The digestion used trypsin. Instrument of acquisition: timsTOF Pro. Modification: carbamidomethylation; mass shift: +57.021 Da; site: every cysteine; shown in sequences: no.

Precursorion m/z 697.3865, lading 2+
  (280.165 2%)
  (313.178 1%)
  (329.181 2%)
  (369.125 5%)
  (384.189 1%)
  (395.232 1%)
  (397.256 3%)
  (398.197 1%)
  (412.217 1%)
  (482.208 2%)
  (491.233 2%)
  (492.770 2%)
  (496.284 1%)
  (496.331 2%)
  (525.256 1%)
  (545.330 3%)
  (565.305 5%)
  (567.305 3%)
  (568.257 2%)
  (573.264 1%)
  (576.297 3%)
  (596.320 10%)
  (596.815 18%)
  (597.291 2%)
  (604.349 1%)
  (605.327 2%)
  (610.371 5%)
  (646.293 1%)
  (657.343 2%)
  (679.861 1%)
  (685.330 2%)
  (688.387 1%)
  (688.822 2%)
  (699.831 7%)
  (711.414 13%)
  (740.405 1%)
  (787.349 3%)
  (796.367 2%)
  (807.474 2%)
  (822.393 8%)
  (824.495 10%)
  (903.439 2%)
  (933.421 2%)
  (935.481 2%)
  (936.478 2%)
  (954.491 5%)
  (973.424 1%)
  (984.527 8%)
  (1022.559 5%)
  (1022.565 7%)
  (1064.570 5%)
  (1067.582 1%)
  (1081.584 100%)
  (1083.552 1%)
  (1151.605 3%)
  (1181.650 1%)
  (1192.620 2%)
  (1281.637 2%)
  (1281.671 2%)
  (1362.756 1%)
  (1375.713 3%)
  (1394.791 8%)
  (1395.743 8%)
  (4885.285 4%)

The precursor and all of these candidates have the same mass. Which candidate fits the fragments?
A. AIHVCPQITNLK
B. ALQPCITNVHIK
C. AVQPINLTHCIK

B fits best.

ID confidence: confident, 99%
Interpreted peaks: 1081.584 (y9); 596.815 (y10-NH3(2+)); 711.414 (y6); 824.495 (y7); 596.320 (y10-H2O(2+)); 984.527 (y8); 610.371 (y5); 1064.570 (y9-NH3); 397.256 (y3); 1192.620 (y10-NH3); 605.327 (y10(2+)); 685.330 (int. PCITNV); 496.331 (y4); 492.770 (y8(2+)); 807.474 (y7-NH3); 329.181 (int. ITN); 688.387 (prec-H2O(2+))